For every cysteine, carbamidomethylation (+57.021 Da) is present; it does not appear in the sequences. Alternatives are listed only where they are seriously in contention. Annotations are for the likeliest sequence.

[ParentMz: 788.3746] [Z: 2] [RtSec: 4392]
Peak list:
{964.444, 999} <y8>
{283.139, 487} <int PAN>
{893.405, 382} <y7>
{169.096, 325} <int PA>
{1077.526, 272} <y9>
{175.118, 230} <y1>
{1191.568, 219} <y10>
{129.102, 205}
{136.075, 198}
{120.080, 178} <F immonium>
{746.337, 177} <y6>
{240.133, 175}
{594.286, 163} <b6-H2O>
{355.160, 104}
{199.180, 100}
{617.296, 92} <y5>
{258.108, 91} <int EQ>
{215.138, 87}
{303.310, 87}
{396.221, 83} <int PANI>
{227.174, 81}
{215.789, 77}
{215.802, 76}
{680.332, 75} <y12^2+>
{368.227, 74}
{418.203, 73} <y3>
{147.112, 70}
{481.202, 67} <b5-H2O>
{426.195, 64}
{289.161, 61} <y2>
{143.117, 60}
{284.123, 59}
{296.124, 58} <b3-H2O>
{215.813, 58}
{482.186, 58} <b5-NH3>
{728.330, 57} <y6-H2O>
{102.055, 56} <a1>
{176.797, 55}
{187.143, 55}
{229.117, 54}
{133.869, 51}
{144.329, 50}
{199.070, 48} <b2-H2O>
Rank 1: ESPANIAFEQAENR (99%)
PTMs: none; Chemical formula: C66H102N20O25; Monoisotopic mass: 1574.7325 Da

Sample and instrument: Proteins were proteolysed with trypsin. For these measurements the instrument was Q Exactive HF.